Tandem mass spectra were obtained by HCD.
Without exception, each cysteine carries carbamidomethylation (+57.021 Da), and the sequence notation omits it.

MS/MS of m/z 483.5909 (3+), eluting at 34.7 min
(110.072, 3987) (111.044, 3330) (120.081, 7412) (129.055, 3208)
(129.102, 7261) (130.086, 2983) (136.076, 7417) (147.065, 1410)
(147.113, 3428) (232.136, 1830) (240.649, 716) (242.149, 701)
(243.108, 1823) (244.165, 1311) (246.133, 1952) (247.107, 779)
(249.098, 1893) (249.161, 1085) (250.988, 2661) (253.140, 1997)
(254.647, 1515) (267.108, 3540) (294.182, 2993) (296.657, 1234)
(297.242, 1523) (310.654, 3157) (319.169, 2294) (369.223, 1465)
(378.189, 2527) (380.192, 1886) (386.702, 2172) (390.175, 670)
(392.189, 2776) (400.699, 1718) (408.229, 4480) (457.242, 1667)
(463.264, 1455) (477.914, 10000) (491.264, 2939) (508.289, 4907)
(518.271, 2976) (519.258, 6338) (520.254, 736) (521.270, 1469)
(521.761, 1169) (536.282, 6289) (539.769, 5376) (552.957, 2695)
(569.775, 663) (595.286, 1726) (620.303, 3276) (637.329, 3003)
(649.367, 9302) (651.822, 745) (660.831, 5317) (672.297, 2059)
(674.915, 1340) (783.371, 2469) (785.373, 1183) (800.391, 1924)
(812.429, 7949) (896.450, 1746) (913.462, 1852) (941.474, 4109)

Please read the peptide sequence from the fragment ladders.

The precursor is at m/z 483.5909, its charge is 3+, and its neutral mass is 1447.751 Da.

y series | from C-terminus | start H2O + H+ (19.018):
y1 147.113: +128.095 = K
y2 294.182: +147.069 = F
y3 408.229: +114.047 = N
y4 536.282: +128.053 = Q
y5 649.367: +113.085 = L/I
y6 812.429: +163.062 = Y
y7 941.474: +129.045 = E
Beyond the last y ion, up to the whole peptide (MH+): 507.28 = a gap of unknown composition

The b series is read from the N-terminus and starts from a proton (1.007):
b ion 508.289: +507.282 = a gap of unknown composition
b ion 637.329: +129.040 = E
b ion 800.391: +163.062 = Y

The steps fix <gap 507.282>EYLQNFK, where a mass stands for residues that they leave open. Mass does not tell L from I, so L stands for either.

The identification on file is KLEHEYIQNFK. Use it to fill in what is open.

- KLEH: calculated 507.281, observed 507.282
Peptide mass: 1447.746 Da (calculated).

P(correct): 0.99
Fragment matches: 110.072: imm. H; 120.081: imm. F; 129.102: y1-H2O; 130.086: y1-NH3; 136.076: imm. Y; 147.113: y1; 242.149: internal IQ; 243.108: internal QN; 246.133: b4-NH3(2+); 249.098: internal EH-H2O; 254.647: b4(2+); 267.108: internal EH; 294.182: y2; 310.654: b5-NH3(2+); 319.169: b5(2+); 380.192: internal LEH; 390.175: internal QNF; 392.189: b6-NH3(2+); 400.699: b6(2+); 408.229: y3; 457.242: b7(2+); 477.914: p-NH3(3+); 491.264: b4-NH3; 508.289: b4; 518.271: y4-H2O; 519.258: y4-NH3; 521.270: b8(2+); 536.282: y4; 539.769: y8(2+); 569.775: b9-NH3(2+); 595.286: y9-H2O(2+); 620.303: b5-NH3; 637.329: b5; 649.367: y5; 651.822: b10(2+); 660.831: y10(2+); 783.371: b6-NH3; 800.391: b6; 812.429: y6; 896.450: b7-NH3; 941.474: y7